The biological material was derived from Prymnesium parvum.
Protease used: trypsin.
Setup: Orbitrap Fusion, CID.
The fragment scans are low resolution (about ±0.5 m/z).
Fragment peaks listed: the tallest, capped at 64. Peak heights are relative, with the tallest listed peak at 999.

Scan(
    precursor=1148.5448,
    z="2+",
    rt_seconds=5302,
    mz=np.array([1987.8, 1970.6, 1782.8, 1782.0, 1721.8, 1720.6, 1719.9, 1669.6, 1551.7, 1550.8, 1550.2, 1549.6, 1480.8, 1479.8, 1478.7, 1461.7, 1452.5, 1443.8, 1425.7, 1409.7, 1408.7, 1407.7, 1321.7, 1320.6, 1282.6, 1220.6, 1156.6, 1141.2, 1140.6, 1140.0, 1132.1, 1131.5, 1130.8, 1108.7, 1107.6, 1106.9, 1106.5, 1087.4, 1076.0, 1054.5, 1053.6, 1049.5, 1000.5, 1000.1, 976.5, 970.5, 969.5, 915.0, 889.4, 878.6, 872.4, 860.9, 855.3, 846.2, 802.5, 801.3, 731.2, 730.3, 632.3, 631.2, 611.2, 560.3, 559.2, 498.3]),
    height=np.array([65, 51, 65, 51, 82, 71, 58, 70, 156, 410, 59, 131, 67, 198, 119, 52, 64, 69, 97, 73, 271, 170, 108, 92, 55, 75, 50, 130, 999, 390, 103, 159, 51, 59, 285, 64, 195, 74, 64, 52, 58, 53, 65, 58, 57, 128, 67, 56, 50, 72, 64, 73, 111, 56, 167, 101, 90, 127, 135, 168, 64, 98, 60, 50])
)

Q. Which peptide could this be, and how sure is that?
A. QAVYDAVAASTLHDNELGMYK
Match confidence: firm, 99%
Competing matches: -

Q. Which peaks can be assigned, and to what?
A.
mz,ion
498.3,y4
559.2,b5-H2O
560.3,b5-NH3
611.2,y5
631.2,b6-NH3
730.3,b7-NH3
801.3,b8-NH3
872.4,b9-NH3
889.4,b9
969.5,y8
976.5,b10
1106.5,y9
1320.6,y11
1407.7,y12
1425.7,b14-NH3
1461.7,y13-NH3
1478.7,y13
1549.6,y14
1719.9,y16
1782.0,b17-NH3
1782.8,b17-NH3 iso1